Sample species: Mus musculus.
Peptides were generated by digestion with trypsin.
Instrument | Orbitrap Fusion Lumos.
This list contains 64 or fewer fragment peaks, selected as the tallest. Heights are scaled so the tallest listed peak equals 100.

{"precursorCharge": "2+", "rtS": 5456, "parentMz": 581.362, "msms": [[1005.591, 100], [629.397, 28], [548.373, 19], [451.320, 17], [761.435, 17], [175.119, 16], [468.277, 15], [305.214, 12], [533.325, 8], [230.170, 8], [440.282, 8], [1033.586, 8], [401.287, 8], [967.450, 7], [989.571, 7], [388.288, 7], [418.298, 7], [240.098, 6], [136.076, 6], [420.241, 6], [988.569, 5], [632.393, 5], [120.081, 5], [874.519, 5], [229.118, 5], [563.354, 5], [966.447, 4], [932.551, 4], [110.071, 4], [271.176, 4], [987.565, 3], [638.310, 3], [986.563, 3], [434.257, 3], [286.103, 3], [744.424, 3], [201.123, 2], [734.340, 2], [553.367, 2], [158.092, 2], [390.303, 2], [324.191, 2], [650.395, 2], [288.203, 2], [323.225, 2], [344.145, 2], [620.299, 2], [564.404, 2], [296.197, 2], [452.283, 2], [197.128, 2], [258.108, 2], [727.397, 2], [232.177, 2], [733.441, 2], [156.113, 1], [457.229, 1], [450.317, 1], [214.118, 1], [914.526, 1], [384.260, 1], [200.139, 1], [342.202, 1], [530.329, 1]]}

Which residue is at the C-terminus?
R (arginine).

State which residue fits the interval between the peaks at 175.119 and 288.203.
The residue mass of leucine or isoleucine (L/I) is 113.084, which matches the gap of 113.084.

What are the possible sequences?
(+304.21)-IDVEILR (prob. 99%)

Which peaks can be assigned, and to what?
mz,ion
175.119,y1
288.203,y2
401.287,y3
530.329,y4
629.397,y5
744.424,y6
418.298,b1
533.325,b2
632.393,b3
761.435,b4
874.519,b5
158.092,y1-NH3
271.176,y2-NH3
384.260,y3-NH3
727.397,y6-NH3
390.303,a1
733.441,a4
324.191,internal VEI-H2O
342.202,internal VEI
344.145,internal DVE
457.229,internal DVEI
305.214,whole tag

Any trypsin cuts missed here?
Missed cleavages: none.